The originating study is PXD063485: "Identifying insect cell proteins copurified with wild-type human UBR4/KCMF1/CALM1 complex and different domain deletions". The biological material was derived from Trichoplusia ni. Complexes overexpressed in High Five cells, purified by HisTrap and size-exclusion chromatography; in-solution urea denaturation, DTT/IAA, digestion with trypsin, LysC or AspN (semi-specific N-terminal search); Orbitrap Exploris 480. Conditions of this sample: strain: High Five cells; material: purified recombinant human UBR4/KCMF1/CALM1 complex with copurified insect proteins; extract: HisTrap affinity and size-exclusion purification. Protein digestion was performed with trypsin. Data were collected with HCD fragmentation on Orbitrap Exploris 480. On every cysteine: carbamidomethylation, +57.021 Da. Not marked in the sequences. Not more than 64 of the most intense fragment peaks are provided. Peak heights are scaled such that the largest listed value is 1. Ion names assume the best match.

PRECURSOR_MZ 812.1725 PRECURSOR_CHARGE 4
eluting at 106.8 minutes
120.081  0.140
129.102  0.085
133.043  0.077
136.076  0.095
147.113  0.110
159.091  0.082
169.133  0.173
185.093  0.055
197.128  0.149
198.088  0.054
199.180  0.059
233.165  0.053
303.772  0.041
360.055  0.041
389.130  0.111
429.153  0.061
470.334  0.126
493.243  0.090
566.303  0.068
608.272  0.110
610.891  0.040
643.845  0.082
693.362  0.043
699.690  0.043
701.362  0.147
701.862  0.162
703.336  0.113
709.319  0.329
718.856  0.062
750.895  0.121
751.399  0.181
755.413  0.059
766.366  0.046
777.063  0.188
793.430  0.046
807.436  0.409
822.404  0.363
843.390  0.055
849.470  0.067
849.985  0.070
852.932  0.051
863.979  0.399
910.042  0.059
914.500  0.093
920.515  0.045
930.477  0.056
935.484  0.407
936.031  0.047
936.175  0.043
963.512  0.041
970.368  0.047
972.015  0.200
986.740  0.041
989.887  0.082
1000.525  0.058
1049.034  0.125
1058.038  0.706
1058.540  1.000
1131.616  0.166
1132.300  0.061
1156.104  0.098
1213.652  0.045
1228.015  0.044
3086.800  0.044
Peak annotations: 147.113 [y1], 493.243 [y4], 608.272 [y5], 709.319 [y6], 822.404 [y7], 935.484 [y8], 1131.616 [y10], 566.303 [y10(2+)], 643.845 [b11(2+)], 701.362 [b12(2+)], 750.895 [b13(2+)], 807.436 [b14(2+)], 863.979 [b15(2+)], 914.500 [b16(2+)], 972.015 [b17(2+)], 1000.525 [b18(2+)], 1058.038 [b19(2+)], 1156.104 [b21(2+)], 129.102 [y1-H2O], 755.413 [b7-H2O], 1049.034 [b19-H2O(2+)], 169.133 [PV-CO internal], 197.128 [PV internal], 389.130 [TDGD internal], 120.081 [immonium F], 133.043 [immonium C(cam)], 701.862 [b12(2+)+i], 751.399 [b13(2+)+i], 1058.540 [b19(2+)+i]
Peptide call: EFRGIGIRIEDDVLITDGDPVILTDSCVK, probability 99%
Modifications: only the fixed ones; Intensity explained: 74%; Bond coverage: 15 of 28; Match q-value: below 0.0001; Neutral mass: 3244.661 Da; Order not fixed by the main ion series: E1-D11, P20-V21, S26-V28